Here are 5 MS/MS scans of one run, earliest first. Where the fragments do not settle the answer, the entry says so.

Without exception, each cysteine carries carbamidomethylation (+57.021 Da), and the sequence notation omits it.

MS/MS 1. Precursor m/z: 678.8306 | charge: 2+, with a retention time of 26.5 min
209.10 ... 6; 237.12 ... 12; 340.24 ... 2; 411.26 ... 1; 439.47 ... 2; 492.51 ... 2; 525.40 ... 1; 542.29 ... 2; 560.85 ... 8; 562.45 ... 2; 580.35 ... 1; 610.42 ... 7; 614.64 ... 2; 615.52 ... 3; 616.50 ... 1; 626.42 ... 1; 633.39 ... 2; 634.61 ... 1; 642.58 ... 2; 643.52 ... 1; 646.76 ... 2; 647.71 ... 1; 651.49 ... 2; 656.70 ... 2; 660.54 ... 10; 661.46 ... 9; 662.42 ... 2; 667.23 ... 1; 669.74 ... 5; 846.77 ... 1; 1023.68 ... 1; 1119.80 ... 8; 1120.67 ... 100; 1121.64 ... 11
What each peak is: 1120.67 = y10, 560.85 = y10(2+), 610.42 = y11(2+) +V, 237.12 = b2 +HV, 209.10 = a2, 669.74 = p-H2O(2+), 1121.64 = y10 13C
Peptide call: HVPSSFNSQSTR(+10.01)
P(correct): 65%
Other candidates: another sequence or form, probability 35%

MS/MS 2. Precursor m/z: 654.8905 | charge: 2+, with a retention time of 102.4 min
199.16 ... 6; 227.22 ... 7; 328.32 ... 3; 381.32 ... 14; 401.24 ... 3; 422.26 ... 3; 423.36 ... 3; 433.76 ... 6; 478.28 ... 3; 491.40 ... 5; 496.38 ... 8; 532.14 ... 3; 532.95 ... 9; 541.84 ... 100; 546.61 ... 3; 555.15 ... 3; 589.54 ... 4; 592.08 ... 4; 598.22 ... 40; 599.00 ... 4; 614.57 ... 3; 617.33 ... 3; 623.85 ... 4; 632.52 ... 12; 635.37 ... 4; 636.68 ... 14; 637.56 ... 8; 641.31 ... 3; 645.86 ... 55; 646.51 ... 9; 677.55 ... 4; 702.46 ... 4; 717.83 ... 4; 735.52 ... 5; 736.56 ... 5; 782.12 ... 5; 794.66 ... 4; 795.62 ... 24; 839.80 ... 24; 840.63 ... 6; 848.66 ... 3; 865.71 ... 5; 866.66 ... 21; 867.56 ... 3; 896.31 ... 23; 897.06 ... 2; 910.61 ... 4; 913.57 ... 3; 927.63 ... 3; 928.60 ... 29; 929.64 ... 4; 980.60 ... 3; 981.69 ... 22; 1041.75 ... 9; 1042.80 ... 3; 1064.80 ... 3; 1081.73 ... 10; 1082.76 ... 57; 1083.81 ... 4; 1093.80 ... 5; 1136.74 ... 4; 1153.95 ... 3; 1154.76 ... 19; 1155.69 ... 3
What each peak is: 381.32 = y3 +LLK(+8.01), 496.38 = y4 +D, 632.52 = y5 +K(+8.01), 795.62 = y6 +Y, 866.66 = y7 +A, 981.69 = y8 +D, 491.40 = y8(2+), 1082.76 = y9 +T, 541.84 = y9(2+), 598.22 = y10(2+) +L, 227.22 = b2 +LL, 328.32 = b3 +T, 677.55 = b6 +DAY, 928.60 = b8 +K(+8.01)D, 1041.75 = b9 +L, 1154.76 = b10 +L, 614.57 = y5-H2O, 848.66 = y7-H2O, 532.95 = y9-H2O(2+), 910.61 = b8-H2O, 1136.74 = b10-H2O, 645.86 = p-H2O(2+), 867.56 = y7 13C, 929.64 = b8 13C, 1042.80 = b9 13C, 1083.81 = y9 13C, 1155.69 = b10 13C
Peptide call: LLTDAYK(+8.01)DLLK(+8.01)
P(correct): 99%
Other candidates: none
Share of listed intensity explained: 69% | From protein: Foldase protein PrsA (prsA, A6QI23)

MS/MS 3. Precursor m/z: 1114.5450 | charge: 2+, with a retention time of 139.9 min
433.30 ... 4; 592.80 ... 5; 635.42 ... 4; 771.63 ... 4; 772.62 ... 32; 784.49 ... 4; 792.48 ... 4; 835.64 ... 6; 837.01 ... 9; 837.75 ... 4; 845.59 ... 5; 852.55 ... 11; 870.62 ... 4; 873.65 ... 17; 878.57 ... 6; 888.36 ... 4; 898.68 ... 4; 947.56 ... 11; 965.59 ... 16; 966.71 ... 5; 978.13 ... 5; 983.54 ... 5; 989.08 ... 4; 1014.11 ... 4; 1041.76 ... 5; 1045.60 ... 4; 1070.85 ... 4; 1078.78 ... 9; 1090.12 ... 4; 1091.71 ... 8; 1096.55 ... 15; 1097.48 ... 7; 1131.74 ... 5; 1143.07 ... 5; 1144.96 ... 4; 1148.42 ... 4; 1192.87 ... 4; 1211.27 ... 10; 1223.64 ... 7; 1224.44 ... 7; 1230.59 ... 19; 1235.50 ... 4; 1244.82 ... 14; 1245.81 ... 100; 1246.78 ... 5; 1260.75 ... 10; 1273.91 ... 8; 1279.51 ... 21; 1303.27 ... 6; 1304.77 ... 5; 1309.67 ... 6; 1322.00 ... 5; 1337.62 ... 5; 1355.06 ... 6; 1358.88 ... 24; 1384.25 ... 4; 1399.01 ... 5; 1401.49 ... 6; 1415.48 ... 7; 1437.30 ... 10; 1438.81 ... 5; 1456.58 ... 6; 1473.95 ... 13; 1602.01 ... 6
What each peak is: 433.30 = y3 +FMK(+8.01), 772.62 = y6 +PEI, 873.65 = y7 +T, 1245.81 = y10 +PQF, 1358.88 = y11 +L, 1473.95 = y12 +D, 1602.01 = y13 +Q, 870.62 = b7, 983.54 = b8 +L, 1131.74 = y9-NH3, 852.55 = b7-H2O, 965.59 = b8-H2O, 1438.81 = b12-H2O, 1246.78 = y10 13C
Peptide call: QTYSFQDLPQFTPEIFMK(+8.01)
P(correct): 90%
Other candidates: none
Share of listed intensity explained: 43% | From protein: Peptide chain release factor 3 (prfC, A6QFN0)

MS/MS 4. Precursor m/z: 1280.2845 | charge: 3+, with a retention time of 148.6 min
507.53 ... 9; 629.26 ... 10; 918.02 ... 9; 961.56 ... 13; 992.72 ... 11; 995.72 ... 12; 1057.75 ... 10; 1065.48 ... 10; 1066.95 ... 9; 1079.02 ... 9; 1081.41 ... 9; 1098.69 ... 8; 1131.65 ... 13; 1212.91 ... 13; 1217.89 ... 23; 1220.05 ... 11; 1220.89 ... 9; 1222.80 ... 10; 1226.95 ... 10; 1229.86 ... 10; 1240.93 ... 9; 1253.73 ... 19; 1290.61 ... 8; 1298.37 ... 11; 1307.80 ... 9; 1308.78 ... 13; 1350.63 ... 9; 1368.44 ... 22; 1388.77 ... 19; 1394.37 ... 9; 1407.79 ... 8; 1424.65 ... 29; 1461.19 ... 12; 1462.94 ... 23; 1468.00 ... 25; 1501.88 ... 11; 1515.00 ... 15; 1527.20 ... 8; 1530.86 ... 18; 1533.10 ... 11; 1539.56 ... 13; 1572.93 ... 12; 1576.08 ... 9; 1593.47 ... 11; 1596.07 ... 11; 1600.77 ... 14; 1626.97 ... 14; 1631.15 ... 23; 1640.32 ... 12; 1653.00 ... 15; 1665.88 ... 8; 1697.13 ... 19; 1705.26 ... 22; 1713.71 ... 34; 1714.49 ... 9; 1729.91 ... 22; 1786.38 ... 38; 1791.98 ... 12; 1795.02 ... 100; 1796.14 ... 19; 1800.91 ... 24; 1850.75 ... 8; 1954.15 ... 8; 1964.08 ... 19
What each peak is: 992.72 = y8, 1653.00 = y14, 1079.02 = y19(2+), 1098.69 = b10, 1424.65 = b26(2+), 1290.61 = y11-NH3, 1954.15 = y17-H2O, 1081.41 = b10-NH3, 1665.88 = b15-NH3
Peptide call: MNPLAQSLNEQLQQSNATAFTMLSDLGQNMFYPK(+8.01)
P(correct): 90%
Other candidates: none
Share of listed intensity explained: 11% | From protein: Aspartate transaminase (NWMN_1871, A0A0H3K9C1)

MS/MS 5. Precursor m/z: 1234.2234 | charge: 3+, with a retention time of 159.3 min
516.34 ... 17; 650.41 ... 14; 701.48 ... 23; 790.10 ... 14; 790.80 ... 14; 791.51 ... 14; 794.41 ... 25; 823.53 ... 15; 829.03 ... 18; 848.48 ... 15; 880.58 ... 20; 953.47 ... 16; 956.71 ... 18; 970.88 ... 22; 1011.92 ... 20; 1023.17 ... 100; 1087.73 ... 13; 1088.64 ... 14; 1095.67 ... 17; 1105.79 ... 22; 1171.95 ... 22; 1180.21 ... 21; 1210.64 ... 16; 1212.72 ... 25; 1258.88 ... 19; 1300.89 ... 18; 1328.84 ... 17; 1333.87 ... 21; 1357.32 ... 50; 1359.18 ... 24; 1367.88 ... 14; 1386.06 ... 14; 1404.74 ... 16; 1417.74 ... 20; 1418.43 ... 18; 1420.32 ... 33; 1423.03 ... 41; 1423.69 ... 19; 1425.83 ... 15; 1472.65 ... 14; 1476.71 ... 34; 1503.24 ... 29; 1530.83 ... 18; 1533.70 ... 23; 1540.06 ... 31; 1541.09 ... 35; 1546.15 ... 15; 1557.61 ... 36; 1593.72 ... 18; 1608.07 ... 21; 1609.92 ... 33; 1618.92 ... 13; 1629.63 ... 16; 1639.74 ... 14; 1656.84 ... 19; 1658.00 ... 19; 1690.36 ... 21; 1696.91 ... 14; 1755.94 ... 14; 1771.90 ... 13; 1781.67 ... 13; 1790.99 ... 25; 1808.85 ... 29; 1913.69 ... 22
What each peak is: 701.48 = y6, 848.48 = y7 +F, 1105.79 = y10 +GSL, 1755.94 = y16, 516.34 = b5, 1087.73 = y10-H2O, 1088.64 = y10-NH3, 1357.32 = y25-H2O(2+), 953.47 = b9-NH3, 1418.43 = b27-H2O(2+), 829.03 = y15(2+) or b15(2+), 1023.17 = y19(2+) or b19(2+), 1557.61 = b14 or y14, 1593.72 = b30(2+) or y29(2+), 1639.74 = b15-NH3 or y15-NH3, 1656.84 = y15 or b15
Peptide call: NASNESFGYTEDEIVSSDVVGMTYGSLFDATQTR(+10.01)
P(correct): 80%
Other candidates: another sequence or form, probability 20%

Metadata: The origin of the sample is Staphylococcus aureus subsp. aureus str. Newman. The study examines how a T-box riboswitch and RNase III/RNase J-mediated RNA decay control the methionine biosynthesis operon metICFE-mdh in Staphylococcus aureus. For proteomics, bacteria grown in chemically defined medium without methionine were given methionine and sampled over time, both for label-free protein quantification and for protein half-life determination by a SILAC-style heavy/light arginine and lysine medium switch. Proteolytic enzyme: trypsin. Precursor fragmentation: CID. Fragment masses are of low resolution, good to about 0.5 m/z.